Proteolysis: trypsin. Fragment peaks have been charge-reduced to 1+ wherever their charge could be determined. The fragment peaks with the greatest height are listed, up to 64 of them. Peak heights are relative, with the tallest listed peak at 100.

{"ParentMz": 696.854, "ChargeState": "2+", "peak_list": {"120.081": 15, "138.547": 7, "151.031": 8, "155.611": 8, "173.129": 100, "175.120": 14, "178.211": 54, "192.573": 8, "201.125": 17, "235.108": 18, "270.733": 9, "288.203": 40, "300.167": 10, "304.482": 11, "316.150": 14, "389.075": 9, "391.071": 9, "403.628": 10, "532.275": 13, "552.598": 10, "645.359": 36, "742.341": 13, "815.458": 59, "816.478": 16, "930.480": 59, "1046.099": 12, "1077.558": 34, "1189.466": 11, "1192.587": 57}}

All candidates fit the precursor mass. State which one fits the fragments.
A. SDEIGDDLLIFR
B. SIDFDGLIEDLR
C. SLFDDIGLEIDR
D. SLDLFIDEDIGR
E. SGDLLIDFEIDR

B
The counts of b and y ions that match are 1 for A, 10 for B, 7 for C, 5 for D and 2 for E.

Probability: 0.99
Assignments:
173.129  a2
815.458  y7
930.480  y8
1192.587  y10
288.203  y2
645.359  y5
1077.558  y9
201.125  b2
120.081  immonium F
316.150  b3
175.120  y1
532.275  y4